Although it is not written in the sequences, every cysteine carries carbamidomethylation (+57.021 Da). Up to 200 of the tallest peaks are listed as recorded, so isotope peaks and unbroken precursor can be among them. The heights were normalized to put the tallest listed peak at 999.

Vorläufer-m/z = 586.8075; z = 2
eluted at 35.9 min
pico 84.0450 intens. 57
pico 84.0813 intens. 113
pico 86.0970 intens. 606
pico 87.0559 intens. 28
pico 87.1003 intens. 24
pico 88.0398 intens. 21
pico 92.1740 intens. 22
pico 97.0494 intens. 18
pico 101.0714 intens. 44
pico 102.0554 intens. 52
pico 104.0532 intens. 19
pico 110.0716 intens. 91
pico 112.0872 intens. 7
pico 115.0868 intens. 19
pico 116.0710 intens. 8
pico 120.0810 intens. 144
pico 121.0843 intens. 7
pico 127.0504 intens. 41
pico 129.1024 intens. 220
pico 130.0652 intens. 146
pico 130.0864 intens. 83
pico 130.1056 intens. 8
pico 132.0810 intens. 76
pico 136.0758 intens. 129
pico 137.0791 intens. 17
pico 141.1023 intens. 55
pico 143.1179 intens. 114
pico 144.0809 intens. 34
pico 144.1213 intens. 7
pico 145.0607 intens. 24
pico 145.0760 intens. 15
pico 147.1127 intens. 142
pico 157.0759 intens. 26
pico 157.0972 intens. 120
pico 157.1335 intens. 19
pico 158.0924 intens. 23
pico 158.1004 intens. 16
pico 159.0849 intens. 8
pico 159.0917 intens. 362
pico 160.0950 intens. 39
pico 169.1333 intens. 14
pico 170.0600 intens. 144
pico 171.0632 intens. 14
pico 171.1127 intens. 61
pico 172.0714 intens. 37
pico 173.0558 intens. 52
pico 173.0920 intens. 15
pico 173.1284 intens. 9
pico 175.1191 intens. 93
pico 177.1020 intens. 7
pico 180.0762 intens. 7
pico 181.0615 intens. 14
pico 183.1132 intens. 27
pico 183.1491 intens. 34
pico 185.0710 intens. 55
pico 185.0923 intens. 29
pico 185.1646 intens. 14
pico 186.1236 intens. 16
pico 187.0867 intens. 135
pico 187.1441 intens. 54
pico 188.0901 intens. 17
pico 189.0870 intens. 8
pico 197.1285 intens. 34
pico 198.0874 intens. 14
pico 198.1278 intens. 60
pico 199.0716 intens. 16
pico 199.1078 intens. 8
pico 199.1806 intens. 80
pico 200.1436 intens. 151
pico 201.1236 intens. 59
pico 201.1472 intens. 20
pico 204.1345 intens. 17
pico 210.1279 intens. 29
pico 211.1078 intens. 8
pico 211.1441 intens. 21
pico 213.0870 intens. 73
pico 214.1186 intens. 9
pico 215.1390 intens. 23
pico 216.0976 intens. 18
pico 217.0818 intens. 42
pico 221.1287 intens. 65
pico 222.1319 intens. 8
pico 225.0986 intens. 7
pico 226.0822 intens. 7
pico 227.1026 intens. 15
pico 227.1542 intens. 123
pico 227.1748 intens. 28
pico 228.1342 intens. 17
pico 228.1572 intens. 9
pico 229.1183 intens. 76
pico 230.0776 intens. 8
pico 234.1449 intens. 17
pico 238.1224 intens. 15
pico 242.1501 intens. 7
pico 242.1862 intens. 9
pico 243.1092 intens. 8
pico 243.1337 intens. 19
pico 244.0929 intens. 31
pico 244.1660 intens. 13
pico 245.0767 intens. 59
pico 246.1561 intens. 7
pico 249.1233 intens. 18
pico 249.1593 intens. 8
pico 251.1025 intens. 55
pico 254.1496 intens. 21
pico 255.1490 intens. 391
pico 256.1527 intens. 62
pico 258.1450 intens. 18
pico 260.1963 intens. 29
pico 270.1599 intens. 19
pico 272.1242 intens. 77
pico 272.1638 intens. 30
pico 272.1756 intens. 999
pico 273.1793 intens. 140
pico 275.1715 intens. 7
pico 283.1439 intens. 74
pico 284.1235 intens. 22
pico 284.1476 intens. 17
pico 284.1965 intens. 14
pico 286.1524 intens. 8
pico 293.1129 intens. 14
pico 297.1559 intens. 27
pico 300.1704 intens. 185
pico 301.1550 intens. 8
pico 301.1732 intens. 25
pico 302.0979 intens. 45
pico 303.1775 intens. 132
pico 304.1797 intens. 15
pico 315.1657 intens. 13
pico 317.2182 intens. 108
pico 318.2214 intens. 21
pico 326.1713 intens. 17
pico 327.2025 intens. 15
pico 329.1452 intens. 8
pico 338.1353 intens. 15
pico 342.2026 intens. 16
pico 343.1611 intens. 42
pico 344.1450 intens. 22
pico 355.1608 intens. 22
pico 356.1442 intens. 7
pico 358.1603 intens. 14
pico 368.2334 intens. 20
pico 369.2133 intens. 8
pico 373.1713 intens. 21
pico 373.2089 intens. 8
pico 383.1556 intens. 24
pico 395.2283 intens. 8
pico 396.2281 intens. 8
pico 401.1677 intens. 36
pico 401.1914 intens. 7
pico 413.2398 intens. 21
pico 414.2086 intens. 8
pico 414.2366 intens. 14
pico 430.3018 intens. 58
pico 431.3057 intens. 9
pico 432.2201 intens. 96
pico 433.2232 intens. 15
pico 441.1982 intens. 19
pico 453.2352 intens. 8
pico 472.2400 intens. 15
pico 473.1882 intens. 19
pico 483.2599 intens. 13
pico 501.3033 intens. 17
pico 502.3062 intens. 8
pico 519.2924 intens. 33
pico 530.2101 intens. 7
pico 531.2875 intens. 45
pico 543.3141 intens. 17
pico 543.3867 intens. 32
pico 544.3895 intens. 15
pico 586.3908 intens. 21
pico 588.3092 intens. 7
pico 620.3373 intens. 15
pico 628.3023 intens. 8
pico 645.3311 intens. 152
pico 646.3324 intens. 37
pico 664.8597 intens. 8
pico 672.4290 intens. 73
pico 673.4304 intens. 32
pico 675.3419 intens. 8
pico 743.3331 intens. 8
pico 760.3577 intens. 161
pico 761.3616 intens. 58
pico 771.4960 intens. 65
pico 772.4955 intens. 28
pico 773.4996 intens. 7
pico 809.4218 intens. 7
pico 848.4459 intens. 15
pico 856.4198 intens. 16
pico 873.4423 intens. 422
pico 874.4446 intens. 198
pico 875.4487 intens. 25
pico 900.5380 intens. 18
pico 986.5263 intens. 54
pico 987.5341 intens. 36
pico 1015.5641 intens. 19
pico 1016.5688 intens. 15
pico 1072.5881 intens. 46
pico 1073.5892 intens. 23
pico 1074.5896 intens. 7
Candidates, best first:
  WILDNVEGAR: 0.99
Chemical formula: C52H81N15O16
Theoretical neutral mass: 1171.5986 Da
Error: +1.6 ppm
Intensity explained: 42%
Bonds covered: 9 of 9
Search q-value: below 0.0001
From protein: Glycerol kinase (glpK, B6ER09)
Measured neutral mass: 1171.600 Da
Residues whose order the peaks leave open: none
Ions assigned: 84.0450 -> imm(E-H2O); 86.0970 -> imm(L/I); 87.0559 -> imm(N); 87.1003 -> imm(L/I) isotope; 88.0398 -> imm(D); 102.0554 -> imm(E); 112.0872 -> imm(R-NH3); 158.0924 -> y1-NH3; 159.0917 -> imm(W); 160.0950 -> imm(W) isotope; 175.1191 -> y1; 246.1561 -> y2; 272.1756 -> a2; 273.1793 -> a2 isotope; 286.1524 -> y3-NH3; 300.1704 -> b2; 301.1732 -> b2 isotope; 303.1775 -> y3; 304.1797 -> y3 isotope; 329.1452 -> internal DNV; 342.2026 -> internal ILD; 343.1611 -> internal LDN; 414.2086 -> y4-H2O; 432.2201 -> y4; 433.2232 -> y4 isotope; 531.2875 -> y5; 628.3023 -> y6-NH3; 645.3311 -> y6; 646.3324 -> y6 isotope; 743.3331 -> y7-NH3; 760.3577 -> y7; 761.3616 -> y7 isotope; 856.4198 -> y8-NH3; 873.4423 -> y8; 874.4446 -> y8 isotope; 875.4487 -> y8 2nd isotope; 986.5263 -> y9; 987.5341 -> y9 isotope
Apparently also in the isolation window: VGDEVEIIGIK (2+), giving 147.1127 -> y1; 157.0972 -> b2; 260.1963 -> y2; 272.1242 -> b3; 317.2182 -> y3; 401.1677 -> b4; 430.3018 -> y4; 543.3867 -> y5; 672.4290 -> y6; 771.4960 -> y7; 900.5380 -> y8; 1015.5641 -> y9; 1072.5881 -> y10

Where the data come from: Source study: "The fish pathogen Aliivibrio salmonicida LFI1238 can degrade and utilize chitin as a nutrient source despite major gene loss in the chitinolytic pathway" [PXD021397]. Organism(s): Aliivibrio salmonicida LFI1238. The proteins were cleaved with trypsin. Instrument = Q Exactive; fragmentation = HCD.